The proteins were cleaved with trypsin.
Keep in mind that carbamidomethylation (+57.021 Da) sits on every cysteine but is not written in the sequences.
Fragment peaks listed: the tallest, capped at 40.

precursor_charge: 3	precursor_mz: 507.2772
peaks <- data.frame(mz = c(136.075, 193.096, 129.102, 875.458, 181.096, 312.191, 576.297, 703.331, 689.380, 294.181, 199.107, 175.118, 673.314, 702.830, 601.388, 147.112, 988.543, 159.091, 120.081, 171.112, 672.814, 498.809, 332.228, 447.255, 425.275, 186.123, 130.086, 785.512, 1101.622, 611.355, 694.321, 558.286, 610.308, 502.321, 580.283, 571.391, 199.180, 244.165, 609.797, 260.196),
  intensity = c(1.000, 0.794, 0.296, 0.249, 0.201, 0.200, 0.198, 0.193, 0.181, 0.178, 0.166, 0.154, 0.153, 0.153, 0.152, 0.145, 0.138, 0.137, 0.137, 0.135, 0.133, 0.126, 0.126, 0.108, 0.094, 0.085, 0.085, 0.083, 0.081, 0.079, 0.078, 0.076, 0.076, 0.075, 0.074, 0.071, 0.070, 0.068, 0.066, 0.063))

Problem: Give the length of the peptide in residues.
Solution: Residue count: 13.

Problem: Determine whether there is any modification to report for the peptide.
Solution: Modifications to report: none.

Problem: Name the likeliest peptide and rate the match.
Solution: {"GYPTLLWIEDGKK": "99%"}

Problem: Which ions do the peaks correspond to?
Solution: y(1)-H2O 129.10, y(1)-NH3 130.09, immonium Y 136.08, y(1) 147.11, immonium W 159.09, PT-CO internal 171.11, PT-H2O internal 181.10, GK internal 186.12, a(2) 193.10, PT internal 199.11, PTL-H2O internal 294.18, PTL internal 312.19, y(3) 332.23, PTLL internal 425.28, y(4) 447.26, y(5)-H2O 558.29, y(5) 576.30, PTLLW internal 611.36, y(6) 689.38, y(7) 875.46, y(8) 988.54, y(9) 1101.62

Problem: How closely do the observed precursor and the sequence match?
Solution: That is an error of +1.0 ppm, since the calculated m/z is 507.2767.